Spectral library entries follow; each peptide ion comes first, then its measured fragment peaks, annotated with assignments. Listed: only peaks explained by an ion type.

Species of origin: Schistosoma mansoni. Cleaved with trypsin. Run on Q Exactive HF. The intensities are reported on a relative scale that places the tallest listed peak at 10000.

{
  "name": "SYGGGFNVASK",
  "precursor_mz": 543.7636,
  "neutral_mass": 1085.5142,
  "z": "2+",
  "x": [84.081, 87.055, 120.081, 129.102, 130.086, 136.075, 147.113, 223.107, 234.145, 251.102, 305.181, 404.251, 518.292, 722.381, 779.402, 819.396, 836.425],
  "height": [816, 1545, 417, 750, 222, 3103, 632, 10000, 378, 641, 897, 482, 734, 275, 880, 170, 6191],
  "ion": ["K-17 immonium", "N immonium", "F immonium", "y1-18", "y1-17", "Y immonium", "y1", "a2", "y2", "b2", "y3", "y4", "y5", "y7", "y8", "y9-17", "y9"]
}
Certainty: confident, 99%

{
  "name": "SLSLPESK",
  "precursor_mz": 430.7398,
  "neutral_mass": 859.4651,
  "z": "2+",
  "x": [84.045, 84.081, 86.097, 102.055, 129.102, 130.086, 147.113, 173.128, 201.123, 227.102, 234.144, 270.145, 314.133, 460.239, 660.356],
  "height": [527, 1365, 10000, 453, 3770, 645, 1260, 6958, 1396, 819, 1500, 384, 702, 5293, 1771],
  "ion": ["E-18 immonium", "K-17 immonium", "L/I immonium", "E immonium", "y1-18", "y1-17", "y1", "a2", "b2", "PE internal", "y2", "b3-18", "PES internal", "y4", "y6"]
}
Certainty: confident, 99%